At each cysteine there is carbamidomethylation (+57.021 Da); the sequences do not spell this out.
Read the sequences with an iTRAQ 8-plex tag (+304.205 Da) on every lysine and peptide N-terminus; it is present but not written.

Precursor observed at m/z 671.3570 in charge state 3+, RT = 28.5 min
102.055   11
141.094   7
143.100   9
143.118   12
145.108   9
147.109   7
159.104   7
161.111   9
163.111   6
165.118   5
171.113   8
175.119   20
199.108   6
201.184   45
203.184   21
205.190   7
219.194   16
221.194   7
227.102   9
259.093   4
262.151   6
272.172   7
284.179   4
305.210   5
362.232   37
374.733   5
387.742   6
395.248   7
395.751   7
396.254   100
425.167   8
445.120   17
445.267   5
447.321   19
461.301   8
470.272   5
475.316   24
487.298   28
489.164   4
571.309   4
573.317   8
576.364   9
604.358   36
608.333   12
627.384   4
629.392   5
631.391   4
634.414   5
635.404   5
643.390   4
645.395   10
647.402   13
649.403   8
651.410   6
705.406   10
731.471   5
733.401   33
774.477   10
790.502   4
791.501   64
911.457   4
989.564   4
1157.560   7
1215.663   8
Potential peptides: {"GLEEPEM(ox)DPKSR": 0.99}
Modifications: oxidation on M7 | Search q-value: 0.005
Peaks accounted for:
102.055  E immonium
175.119  y1
199.108  int EP-CO
227.102  int EP
259.093  int EE
262.151  y2
305.210  cleaved tag
362.232  b1
387.742  y4-NH3 2+
396.254  y4 2+
447.321  a2
475.316  b2
489.164  int PEM(ox)D
576.364  a3
604.358  b3
705.406  a4
733.401  b4
774.477  y4-NH3
791.501  y4
989.564  y6-CH4SO
1157.560  b8-CH4SO
1215.663  y8-CH4SO

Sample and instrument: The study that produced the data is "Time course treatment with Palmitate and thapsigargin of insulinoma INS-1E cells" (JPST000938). The sample material stems from Rattus rattus. The sample: material: INS-1E insulinoma cells; strain: INS-1E. The proteins underwent trypsin digestion. Instrument: LTQ Orbitrap Velos, HCD.